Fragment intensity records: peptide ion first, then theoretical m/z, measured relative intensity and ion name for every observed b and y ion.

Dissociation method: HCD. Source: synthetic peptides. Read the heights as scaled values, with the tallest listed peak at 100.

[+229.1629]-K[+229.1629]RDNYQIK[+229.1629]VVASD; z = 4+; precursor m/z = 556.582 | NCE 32
134.045; 10% y1
221.077; 42% y2
286.857; 4% b3(3+)
292.114; 8% y3
391.182; 3% y4
421.912; 16% b6(3+)
429.782; 3% b3(2+)
459.607; 5% b7(3+)
568.335; 4% b5(2+)
578.693; 41% b8(3+)
611.715; 85% b9(3+)
632.364; 7% b6(2+)
644.738; 100% b10(3+)
668.417; 75% b11(3+)
697.428; 17% b12(3+)
847.509; 3% y6

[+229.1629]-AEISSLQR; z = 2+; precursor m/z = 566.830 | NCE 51
175.119; 62% y1
301.207; 31% b1
303.178; 7% y2
416.262; 3% y3
430.250; 100% b2
503.294; 4% y4
543.334; 33% b3
590.326; 5% y5
630.366; 32% b4
703.410; 5% y6
717.398; 12% b5
832.452; 1% y7

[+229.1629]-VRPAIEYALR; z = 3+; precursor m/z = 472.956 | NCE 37
175.119; 100% y1
243.174; 25% b2(2+)
261.655; 2% y4(2+)
288.203; 11% y2
327.218; 14% b4(2+)
329.239; 16% b1
359.240; 18% y3
383.760; 8% b5(2+)
448.282; 80% b6(2+)
466.764; 5% y8(2+)
485.340; 6% b2
522.303; 61% y4
529.813; 82% b7(2+)
544.814; 4% y9(2+)
565.332; 70% b8(2+)
621.874; 19% b9(2+)
651.346; 70% y5
764.430; 29% y6
835.467; 14% y7
895.556; 14% b6
932.520; 46% y8
1058.620; 11% b7
1088.621; 2% y9
1129.657; 9% b8

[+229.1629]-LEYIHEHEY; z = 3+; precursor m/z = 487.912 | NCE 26
182.081; 29% y1
311.124; 4% y2
343.254; 4% b1
357.646; 25% y5(2+)
414.188; 4% y6(2+)
443.255; 12% b5(2+)
448.183; 12% y3
472.297; 46% b2
495.719; 4% y7(2+)
507.777; 20% b6(2+)
576.306; 100% b7(2+)
577.225; 13% y4
635.360; 87% b3
640.827; 69% b8(2+)
714.284; 50% y5
748.444; 46% b4
827.368; 8% y6
885.503; 13% b5
1014.546; 38% b6

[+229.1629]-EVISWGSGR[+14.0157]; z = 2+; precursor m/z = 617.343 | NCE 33
189.135; 44% y1
333.188; 6% y3
359.213; 100% b1
390.210; 14% y4
458.281; 74% b2
571.365; 55% b3
576.289; 12% y5
658.397; 60% b4
663.321; 50% y6
776.405; 51% y7
844.477; 20% b5
875.473; 50% y8
901.498; 18% b6
988.530; 17% b7
1045.552; 22% b8

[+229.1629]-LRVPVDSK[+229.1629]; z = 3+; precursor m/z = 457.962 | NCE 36
250.181; 44% b2(2+)
299.716; 4% b3(2+)
343.254; 11% b1
348.242; 6% b4(2+)
376.276; 41% y1
387.732; 8% y5(2+)
397.776; 5% b5(2+)
437.266; 4% y6(2+)
455.290; 100% b6(2+)
463.308; 96% y2
499.355; 7% b2
515.316; 4% y7(2+)
578.335; 82% y3
677.403; 14% y4
774.456; 26% y5
794.545; 3% b5
873.524; 6% y6
909.572; 13% b6

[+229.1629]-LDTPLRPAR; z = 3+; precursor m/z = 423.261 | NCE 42
172.108; 4% y3(2+)
175.119; 70% y1
246.156; 8% y2
250.159; 2% y4(2+)
343.209; 58% y3
343.254; 27% b1
355.227; 17% y6(2+)
405.751; 24% y7(2+)
458.281; 100% b2
559.329; 47% b3
709.447; 2% y6

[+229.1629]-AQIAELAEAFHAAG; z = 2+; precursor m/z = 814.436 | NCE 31
301.207; 12% b1
355.172; 49% y4
429.266; 14% b2
502.241; 8% y5
542.350; 13% b3
573.278; 6% y6
613.387; 13% b4
702.321; 3% y7
705.883; 100% b11(2+)
741.401; 84% b12(2+)
742.430; 40% b5
773.358; 1% y8
776.920; 36% b13(2+)
855.514; 30% b6
886.442; 1% y9
926.551; 23% b7
1055.593; 28% b8
1086.521; 1% y11
1126.631; 44% b9
1273.699; 38% b10
1327.664; 1% y13

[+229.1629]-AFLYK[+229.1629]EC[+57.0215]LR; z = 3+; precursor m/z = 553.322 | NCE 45
175.119; 100% y1
288.203; 15% y2
301.207; 78% b1
448.276; 84% b2
467.771; 2% y5(2+)
541.344; 33% b5(2+)
549.302; 7% y6(2+)
561.360; 81% b3
577.276; 17% y4
605.865; 23% b6(2+)
679.379; 7% y8(2+)
685.881; 3% b7(2+)
724.423; 27% b4
934.534; 5% y5
1097.598; 9% y6
1210.682; 5% y7
1357.750; 3% y8

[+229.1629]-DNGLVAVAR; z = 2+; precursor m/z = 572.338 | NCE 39
175.119; 69% y1
246.156; 8% y2
345.197; 42% b1
416.262; 10% y4
515.330; 6% y5
516.262; 19% b3
629.346; 55% b4
685.436; 12% y7
728.414; 46% b5
799.451; 100% b6
898.520; 16% b7
969.557; 10% b8

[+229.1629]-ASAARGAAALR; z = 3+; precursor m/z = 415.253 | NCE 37
175.119; 100% y1
288.203; 8% y2
301.207; 13% b1
343.711; 13% b5(2+)
357.722; 3% y7(2+)
359.240; 18% y3
372.222; 4% b6(2+)
388.239; 36% b2
393.241; 4% y8(2+)
407.740; 10% b7(2+)
428.759; 6% y9(2+)
430.277; 40% y4
443.259; 53% b8(2+)
459.276; 73% b3
472.275; 19% y10(2+)
478.777; 74% b9(2+)
501.314; 20% y5
530.314; 37% b4
535.319; 20% b10(2+)
558.336; 96% y6
743.436; 2% b6
885.510; 14% b8
956.547; 6% b9

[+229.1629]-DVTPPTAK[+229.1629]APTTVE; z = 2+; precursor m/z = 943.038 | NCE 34
148.060; 1% y1
247.129; 3% y2
345.197; 100% b1
348.177; 1% y3
444.266; 68% b2
545.313; 94% b3
617.314; 4% y6
622.358; 3% y10(2+)
634.884; 39% b8(2+)
642.366; 4% b4
670.403; 39% b9(2+)
670.885; 28% y11(2+)
718.929; 2% b10(2+)
769.453; 13% b11(2+)
819.977; 13% b12(2+)
840.466; 4% b6
869.511; 10% b13(2+)
911.504; 5% b7
974.572; 6% y7
1045.609; 5% y8
1146.657; 3% y9
1243.710; 9% y10
1268.761; 3% b8
1339.799; 4% b9
1340.762; 28% y11
1441.810; 4% y12
1540.878; 1% y13

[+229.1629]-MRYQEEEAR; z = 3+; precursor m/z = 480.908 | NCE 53
175.119; 100% y1
246.156; 58% y2
259.160; 13% b2(2+)
340.691; 3% b3(2+)
361.211; 31% b1
375.199; 14% y3
404.720; 7% b4(2+)
469.242; 7% b5(2+)
504.241; 12% y4
533.763; 3% b6(2+)
633.284; 5% y5
680.375; 9% b3
761.342; 4% y6
924.406; 5% y7

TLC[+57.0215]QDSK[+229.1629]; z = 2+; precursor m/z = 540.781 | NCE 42
215.139; 16% b2
375.170; 5% b3
376.276; 43% y1
463.308; 100% y2
578.335; 78% y3
706.393; 29% y4
866.424; 19% y5